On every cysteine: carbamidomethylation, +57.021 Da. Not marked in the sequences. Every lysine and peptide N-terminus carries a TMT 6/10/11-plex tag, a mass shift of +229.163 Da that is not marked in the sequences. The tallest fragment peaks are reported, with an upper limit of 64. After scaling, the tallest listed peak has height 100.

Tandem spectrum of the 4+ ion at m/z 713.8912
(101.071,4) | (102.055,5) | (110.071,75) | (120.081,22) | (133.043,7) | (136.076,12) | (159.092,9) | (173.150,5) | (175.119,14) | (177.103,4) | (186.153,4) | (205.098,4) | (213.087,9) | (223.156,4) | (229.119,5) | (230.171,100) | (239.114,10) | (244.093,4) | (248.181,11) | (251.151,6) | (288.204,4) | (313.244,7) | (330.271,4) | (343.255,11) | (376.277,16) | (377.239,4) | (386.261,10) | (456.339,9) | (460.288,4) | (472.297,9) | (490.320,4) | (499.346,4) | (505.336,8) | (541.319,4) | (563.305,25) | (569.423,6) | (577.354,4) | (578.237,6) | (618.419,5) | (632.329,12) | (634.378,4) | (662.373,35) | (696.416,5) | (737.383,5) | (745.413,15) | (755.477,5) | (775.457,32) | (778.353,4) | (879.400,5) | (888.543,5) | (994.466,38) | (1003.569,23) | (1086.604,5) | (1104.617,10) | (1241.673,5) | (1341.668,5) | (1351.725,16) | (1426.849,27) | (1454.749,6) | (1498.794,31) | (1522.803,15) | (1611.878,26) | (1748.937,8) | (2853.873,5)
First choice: FGEVLIDTHLFKPCCSNK, 99%
PTMs: only the fixed ones; Chemical formula: C120[13C]12H209N28[15N]3O34S2; Precursor mass error: +0.8 ppm; Intensity explained: 69%; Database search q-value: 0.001; Protein: SIN3-HDAC complex-associated factor (SINHCAF, Q9NP50); Position in protein: 182-199; Order not fixed by the main ion series: G2-E3, P13-C14
Ion assignments: {"102.055": "immonium E", "110.071": "immonium H", "120.081": "immonium F", "133.043": "immonium C(cam)", "223.156": "int. HL-28", "229.119": "int. EV", "230.171": "intact tag", "239.114": "int. TH", "251.151": "int. HL", "376.277": "y(1)", "377.239": "b(1)", "490.320": "y(2)", "505.336": "int. FK", "563.305": "b(3)", "577.354": "y(3)", "618.419": "int. LFK", "634.378": "a(4)", "662.373": "b(4)", "737.383": "y(4)", "755.477": "int. HLFK", "775.457": "b(5)", "879.400": "y(5)-18", "888.543": "b(6)", "994.466": "y(6)", "1003.569": "b(7)", "1086.604": "b(8)-18", "1104.617": "b(8)", "1241.673": "b(9)", "1351.725": "y(7)", "1498.794": "y(8)", "1611.878": "y(9)", "1748.937": "y(10)"}

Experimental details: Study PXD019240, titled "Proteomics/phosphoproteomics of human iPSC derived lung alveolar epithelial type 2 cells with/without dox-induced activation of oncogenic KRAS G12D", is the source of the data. Sample origin: Homo sapiens. Sample conditions: strain: iPSC line with NKX2-1 GFP and SFTPC tdTomato reporters; material: iPSC-derived alveolar epithelial type 2 cells; genotype: doxycycline-inducible KRAS G12D in AAVS1; extract: whole proteome; tmt mix: doxycycline vs vehicle. Peptides were generated by digestion with trypsin. The instrument in this experiment was Q Exactive HF-X. Fragment peaks have been charge-reduced to 1+ wherever their charge could be determined.